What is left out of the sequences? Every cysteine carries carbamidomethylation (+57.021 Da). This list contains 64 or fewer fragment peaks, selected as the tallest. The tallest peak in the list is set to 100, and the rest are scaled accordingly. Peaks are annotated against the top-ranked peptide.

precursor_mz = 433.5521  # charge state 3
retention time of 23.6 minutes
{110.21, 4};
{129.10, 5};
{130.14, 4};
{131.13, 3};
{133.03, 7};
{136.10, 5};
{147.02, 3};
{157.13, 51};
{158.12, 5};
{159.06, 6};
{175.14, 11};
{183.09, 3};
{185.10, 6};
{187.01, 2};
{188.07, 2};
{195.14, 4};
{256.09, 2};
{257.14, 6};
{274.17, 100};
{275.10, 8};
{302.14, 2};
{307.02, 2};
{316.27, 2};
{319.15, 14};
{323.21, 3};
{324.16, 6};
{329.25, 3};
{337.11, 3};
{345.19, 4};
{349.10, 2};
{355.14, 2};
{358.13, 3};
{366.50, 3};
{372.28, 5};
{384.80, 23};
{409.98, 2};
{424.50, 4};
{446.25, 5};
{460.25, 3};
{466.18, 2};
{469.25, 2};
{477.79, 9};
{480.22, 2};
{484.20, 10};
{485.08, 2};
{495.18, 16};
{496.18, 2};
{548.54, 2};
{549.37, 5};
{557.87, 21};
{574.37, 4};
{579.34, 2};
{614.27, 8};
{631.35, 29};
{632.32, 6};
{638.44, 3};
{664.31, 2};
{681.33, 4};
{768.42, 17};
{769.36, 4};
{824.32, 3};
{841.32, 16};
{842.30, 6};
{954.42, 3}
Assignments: y1 +R 175.14; y2 +V 274.17; y4 +GD 446.25; y5 +K 574.37; y6 +G 631.35; y6++ 316.27; y7 +H 768.42; y7++ 384.80; y8 +W 954.42; y8++ 477.79; y8+++ 319.15; y9++ +C 557.87; b2 +AL 185.10; b3 +C 345.19; a2 or y1-H2O 157.13; immonium H 110.21; immonium W 159.06; y6 iso1 632.32; y7 iso1 769.36
Top candidate: ALCWHGKGDVR (high)
Chemical formula: C56H87N19O15S
Calculated monoisotopic mass: 1297.6350 Da
Mass error: -0.4 ppm
Intensity explained: 63%
Backbone bonds with an ion: 8 of 10
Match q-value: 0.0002
Protein: Glutathione-dependent formaldehyde dehydrogenase (HKX05_19815, A0A7Y7QYK4)
Location: 3-13
Neutral mass: 1297.634 Da
Residues the ladder does not order: A1-L2, G8-D9

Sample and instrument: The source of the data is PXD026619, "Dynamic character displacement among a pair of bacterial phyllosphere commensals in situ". The study covers Rhizobium sp. Leaf68 and Sphingomonas sp. Leaf257. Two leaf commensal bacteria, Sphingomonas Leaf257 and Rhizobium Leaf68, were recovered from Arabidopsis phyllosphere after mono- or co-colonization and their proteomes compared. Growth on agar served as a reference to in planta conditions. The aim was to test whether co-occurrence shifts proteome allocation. The peptides come from proteins digested with trypsin. These are HCD spectra acquired on Orbitrap Fusion. Low-resolution MS/MS; allow 0.5 m/z on fragment masses.